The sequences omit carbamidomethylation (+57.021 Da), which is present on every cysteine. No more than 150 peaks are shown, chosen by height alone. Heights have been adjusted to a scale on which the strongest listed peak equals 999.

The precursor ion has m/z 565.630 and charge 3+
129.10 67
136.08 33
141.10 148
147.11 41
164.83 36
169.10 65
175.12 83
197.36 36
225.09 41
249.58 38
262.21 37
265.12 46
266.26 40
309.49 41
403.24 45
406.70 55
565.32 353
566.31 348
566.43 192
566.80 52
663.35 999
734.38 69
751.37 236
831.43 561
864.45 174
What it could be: {"KYSDISGLPAPYIDR": "fairly high, 90%"}
Modifications: none | Explained intensity: 63% | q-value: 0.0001 | Protein: INO80 complex subunit C (LOC113492120, A0A7E5VAD2) | Residues: 64-78 | Neutral mass: 1693.868 Da | Order taken from the database: K1-G7, P11-Y12, I13-D14
Peak labels: imm Y 136.08, int(PA-CO) 141.10, int(PA) 169.10, y1 175.12, y3 403.24, y5 663.35, y6 734.38, b7 751.37, y7 831.43, b8 864.45

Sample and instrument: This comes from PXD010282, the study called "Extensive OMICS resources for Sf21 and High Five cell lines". The study covers Spodoptera frugiperda and Trichoplusia ni. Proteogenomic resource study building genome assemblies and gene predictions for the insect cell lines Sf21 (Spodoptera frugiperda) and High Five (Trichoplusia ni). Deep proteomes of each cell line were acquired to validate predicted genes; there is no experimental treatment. Experimental condition: strain: High Five; material: cells; extract: tryptic peptides, high pH reversed-phase prefractionated; method: MaxQuant Andromeda peak list, HCD FTMS. For digestion, trypsin was used. Peaks come from MaxQuant's processed lists, in which most multiply charged fragments are given as 1+.